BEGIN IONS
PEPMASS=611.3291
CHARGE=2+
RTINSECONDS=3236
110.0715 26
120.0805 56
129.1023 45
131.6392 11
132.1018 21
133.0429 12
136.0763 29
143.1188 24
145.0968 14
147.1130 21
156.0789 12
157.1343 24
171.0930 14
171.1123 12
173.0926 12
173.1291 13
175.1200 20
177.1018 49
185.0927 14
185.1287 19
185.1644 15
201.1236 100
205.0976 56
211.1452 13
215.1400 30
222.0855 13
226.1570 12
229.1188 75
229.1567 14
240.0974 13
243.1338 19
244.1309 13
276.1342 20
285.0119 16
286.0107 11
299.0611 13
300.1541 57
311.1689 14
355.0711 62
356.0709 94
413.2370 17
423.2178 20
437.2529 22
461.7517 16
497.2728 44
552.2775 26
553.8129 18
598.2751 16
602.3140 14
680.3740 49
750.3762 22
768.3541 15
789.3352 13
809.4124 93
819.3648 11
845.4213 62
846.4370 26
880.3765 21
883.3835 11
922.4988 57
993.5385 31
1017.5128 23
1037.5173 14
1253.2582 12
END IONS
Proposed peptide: DLALEKDYVR, confident, 99%
Chemical formula: C54H88N14O18
Intensity explained: 38%
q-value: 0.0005
Observed mass: 1220.644 Da
Residues the ladder does not order: Y8-V9
Peak assignments:
  175.1200 y1
  437.2529 y3
  552.2775 y4
  680.3740 y5
  809.4124 y6
  922.4988 y7
  461.7517 y7^2
  993.5385 y8
  497.2728 y8^2
  553.8129 y9^2
  229.1188 b2
  300.1541 b3
  413.2370 b4
  201.1236 a2
  602.3140 precursor-H2O^2
  136.0763 immonium Y

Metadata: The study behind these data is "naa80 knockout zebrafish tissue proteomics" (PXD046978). The biological material was derived from Danio rerio. Experimental condition: material: gut; genotype: wild type. Cleavage enzyme: trypsin. Precursors were fragmented using HCD; instrument: Orbitrap Exploris 480.